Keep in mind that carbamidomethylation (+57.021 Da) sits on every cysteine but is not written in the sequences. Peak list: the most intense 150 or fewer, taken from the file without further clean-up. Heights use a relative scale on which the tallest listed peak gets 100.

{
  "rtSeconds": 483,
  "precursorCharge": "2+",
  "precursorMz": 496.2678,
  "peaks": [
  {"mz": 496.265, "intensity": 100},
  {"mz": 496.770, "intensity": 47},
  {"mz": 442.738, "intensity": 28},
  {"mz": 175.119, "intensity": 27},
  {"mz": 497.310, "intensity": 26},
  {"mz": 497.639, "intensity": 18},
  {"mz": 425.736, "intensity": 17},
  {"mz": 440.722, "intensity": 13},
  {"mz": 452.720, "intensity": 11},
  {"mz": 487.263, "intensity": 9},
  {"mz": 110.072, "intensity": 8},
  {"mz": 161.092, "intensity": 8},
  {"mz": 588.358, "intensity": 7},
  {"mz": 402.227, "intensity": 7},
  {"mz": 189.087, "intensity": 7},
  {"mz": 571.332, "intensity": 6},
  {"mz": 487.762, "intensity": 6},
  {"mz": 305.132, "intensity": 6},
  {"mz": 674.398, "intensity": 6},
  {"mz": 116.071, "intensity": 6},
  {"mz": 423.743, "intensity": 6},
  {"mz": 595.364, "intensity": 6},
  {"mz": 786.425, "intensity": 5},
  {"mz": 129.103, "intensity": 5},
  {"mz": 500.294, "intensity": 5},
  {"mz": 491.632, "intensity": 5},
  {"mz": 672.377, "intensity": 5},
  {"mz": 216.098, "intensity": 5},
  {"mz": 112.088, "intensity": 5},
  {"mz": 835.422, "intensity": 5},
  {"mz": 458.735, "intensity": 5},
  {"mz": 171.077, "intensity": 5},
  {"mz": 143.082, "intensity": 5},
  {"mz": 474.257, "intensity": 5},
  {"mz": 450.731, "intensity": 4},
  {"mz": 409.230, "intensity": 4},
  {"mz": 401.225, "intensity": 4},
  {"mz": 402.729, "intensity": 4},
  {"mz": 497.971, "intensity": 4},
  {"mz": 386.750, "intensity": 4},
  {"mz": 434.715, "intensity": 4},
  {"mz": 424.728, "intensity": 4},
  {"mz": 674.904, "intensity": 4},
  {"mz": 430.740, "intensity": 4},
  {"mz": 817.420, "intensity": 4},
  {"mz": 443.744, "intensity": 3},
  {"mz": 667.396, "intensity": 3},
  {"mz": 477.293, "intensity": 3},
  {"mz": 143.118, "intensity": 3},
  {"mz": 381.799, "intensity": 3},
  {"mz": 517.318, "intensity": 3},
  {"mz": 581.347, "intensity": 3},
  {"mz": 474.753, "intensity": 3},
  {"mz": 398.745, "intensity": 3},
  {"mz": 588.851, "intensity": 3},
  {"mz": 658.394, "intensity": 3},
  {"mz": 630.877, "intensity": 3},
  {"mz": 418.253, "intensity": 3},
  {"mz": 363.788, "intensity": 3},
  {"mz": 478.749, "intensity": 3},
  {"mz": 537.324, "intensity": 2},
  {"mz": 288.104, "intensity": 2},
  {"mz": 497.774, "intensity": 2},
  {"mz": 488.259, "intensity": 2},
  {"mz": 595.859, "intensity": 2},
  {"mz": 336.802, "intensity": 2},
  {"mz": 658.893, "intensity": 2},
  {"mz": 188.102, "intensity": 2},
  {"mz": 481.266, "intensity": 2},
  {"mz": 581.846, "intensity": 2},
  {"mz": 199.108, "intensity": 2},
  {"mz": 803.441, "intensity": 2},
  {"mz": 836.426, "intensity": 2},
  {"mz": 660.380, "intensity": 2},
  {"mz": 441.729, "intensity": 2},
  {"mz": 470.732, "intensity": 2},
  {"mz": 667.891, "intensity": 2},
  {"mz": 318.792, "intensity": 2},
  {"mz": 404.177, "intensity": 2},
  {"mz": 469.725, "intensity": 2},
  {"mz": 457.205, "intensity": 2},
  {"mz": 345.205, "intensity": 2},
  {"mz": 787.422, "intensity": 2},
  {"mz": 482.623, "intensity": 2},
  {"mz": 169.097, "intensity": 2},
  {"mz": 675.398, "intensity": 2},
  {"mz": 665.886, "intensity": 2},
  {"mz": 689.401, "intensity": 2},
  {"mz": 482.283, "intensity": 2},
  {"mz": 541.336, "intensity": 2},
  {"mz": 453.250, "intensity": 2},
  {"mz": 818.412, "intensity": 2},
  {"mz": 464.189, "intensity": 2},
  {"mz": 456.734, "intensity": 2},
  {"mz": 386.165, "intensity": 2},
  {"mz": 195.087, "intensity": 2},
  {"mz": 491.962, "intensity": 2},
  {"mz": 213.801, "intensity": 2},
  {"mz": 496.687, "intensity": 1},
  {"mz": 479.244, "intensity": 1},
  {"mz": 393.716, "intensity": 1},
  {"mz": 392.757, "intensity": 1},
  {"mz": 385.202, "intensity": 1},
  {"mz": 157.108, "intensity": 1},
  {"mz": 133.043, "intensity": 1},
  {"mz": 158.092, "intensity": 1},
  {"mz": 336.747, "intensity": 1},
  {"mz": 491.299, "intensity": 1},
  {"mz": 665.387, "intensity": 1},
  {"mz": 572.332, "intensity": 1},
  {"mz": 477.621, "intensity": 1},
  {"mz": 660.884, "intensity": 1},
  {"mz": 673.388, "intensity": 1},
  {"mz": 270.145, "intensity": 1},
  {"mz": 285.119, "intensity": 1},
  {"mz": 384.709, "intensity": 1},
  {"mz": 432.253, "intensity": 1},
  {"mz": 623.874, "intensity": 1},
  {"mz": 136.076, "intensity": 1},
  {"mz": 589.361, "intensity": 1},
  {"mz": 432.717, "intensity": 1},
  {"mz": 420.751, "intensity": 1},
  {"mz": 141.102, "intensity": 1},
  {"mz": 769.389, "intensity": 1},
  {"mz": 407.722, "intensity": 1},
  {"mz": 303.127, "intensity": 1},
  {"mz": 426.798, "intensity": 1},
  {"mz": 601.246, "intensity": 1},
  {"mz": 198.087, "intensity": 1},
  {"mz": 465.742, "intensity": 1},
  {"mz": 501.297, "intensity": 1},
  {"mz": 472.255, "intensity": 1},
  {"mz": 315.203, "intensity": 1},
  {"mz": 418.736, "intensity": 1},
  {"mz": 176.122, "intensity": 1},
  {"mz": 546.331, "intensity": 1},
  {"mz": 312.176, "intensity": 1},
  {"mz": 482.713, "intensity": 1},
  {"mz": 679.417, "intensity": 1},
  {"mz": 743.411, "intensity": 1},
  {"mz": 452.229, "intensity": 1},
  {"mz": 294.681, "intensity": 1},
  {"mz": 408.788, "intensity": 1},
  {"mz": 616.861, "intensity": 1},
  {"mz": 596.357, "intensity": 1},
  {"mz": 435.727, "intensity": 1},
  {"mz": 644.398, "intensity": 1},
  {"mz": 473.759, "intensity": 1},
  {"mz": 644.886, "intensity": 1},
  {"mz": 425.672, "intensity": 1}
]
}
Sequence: STNTAVSRR, probability 0.99
Modified residues: none; Monoisotopic mass: 990.5207 Da; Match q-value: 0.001; Source protein: Arginine and glutamate-rich protein 1 (ARGLU1, Q9NWB6); Location: 60-68; Taxon: Homo sapiens; Precursor neutral mass: 990.521 Da; Order not fixed by the main ion series: S1-T2, S7-R8
Ions assigned: 112.088 R-NH3 immonium, 157.108 y1-H2O, 158.092 y1-NH3, 161.092 a2, 171.077 b2-H2O, 175.119 y1, 176.122 y1+i, 189.087 b2, 285.119 b3-H2O, 294.681 y5^2, 303.127 b3, 345.205 y6^2, 386.165 b4-H2O, 393.716 y7-NH3^2, 401.225 y3-NH3, 402.227 y7^2, 402.729 y7^2+i, 404.177 b4, 418.253 y3, 457.205 b5-H2O, 487.263 prec-H2O^2, 487.762 prec-H2O^2+i, 488.259 prec-H2O^2+2i, 496.265 prec^2, 496.770 prec^2+i, 500.294 y4-NH3, 501.297 y4-NH3+i, 517.318 y4, 571.332 y5-NH3, 572.332 y5-NH3+i, 588.358 y5, 589.361 y5+i, 672.377 y6-NH3, 689.401 y6, 786.425 y7-NH3, 787.422 y7-NH3+i, 803.441 y7, 817.420 b8

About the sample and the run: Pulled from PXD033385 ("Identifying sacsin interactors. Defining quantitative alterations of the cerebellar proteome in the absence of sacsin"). The study covers Homo sapiens and Mus musculus. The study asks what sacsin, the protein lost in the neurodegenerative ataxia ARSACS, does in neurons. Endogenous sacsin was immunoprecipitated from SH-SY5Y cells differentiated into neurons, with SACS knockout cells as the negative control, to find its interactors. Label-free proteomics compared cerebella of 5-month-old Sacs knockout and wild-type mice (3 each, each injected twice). Experimental condition: strain: SH-SY5Y; material: SH-SY5Y cells differentiated into neurons; genotype: wild type; treatment: anti-sacsin immunoprecipitation; extract: sacsin immunoprecipitation eluate; method: Q Exactive HF. Proteolysis: trypsin. Note that fragmentation was by HCD.